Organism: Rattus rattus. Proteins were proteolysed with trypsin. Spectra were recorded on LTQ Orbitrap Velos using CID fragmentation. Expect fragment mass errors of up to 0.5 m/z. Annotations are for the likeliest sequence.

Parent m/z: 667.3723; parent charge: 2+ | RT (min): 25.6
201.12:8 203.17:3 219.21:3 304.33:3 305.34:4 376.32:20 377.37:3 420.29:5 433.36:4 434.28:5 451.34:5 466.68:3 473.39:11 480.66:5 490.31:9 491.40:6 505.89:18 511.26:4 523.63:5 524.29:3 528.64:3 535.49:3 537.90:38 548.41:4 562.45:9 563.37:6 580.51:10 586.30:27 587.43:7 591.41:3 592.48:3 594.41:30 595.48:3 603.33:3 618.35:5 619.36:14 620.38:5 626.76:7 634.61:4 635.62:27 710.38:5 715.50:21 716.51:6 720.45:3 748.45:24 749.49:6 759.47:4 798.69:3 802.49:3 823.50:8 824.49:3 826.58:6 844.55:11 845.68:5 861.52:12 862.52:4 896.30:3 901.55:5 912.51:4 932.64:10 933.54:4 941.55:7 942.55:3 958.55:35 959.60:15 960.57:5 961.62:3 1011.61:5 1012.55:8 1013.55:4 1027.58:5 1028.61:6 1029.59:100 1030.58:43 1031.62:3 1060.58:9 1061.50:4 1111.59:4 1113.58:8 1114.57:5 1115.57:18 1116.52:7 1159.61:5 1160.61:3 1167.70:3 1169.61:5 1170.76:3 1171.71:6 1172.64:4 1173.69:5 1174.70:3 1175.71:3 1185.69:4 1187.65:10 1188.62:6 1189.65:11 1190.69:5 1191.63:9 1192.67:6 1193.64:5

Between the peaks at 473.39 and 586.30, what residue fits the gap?
The match is leucine or isoleucine (L/I): gap 112.91, residue mass 113.08.

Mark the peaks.
473.39 -> y4, 586.30 -> y5 +I, 715.50 -> y6 +E, 844.55 -> y7 +E, 958.55 -> y8 +N, 376.32 -> b1 +(+304.21)-A, 490.31 -> b2 +N, 619.36 -> b3 +E, 748.45 -> b4 +E, 861.52 -> b5 +I, 932.64 -> b6 +A, 1060.58 -> b7 +Q, 1159.61 -> b8 +V, 826.58 -> y7-H2O, 941.55 -> y8-NH3, 591.41 -> a3, 720.45 -> a4, 377.37 -> b1+i, 587.43 -> y5+i, 620.38 -> b3+i, 716.51 -> y6+i, 749.49 -> b4+i, 845.68 -> y7+i, 862.52 -> b5+i, 933.54 -> b6+i, 942.55 -> y8-NH3+i, 959.60 -> y8+i, 1061.50 -> b7+i, 1160.61 -> b8+i

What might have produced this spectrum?
(+304.21)-ANEEIAQVR (firm)

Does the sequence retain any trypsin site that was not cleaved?
Zero missed sites.

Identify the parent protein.
Transforming, acidic coiled-coil containing protein 1 (Tacc1, A0ABK0LGK2, Rattus norvegicus), residues 732 to 740 (other genes whose proteins hold it: 1).

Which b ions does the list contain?
b1, b2, b3, b4, b5, b6, b7 and b8.